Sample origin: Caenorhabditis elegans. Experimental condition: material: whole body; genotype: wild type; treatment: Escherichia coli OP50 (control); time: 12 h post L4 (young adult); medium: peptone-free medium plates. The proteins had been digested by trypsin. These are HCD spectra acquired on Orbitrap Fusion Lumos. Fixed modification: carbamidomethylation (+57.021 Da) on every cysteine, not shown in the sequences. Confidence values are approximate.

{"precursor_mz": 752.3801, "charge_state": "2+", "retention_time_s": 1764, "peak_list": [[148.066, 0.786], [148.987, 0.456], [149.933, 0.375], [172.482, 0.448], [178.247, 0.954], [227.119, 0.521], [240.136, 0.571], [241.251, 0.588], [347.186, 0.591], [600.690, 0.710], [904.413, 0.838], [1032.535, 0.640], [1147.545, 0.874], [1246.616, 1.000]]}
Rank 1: KEVDKADELEAEK, 90%
Modified residues: none
Elemental formula: C63H106N16O26
Monoisotopic mass: 1502.7464 Da
Cleavages seen: 5 of 12
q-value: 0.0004
Protein match: DUF148 domain-containing protein (CELE_Y47G6A.15, Q65XX4)
Residues the ladder does not order: K1-E2, A6-E10, A11-K13
Interpreted peaks: y3 +AEK at 347.186; y8 at 904.413; y9 +K at 1032.535; y10 +D at 1147.545; y11 +V at 1246.616; b2-H2O at 240.136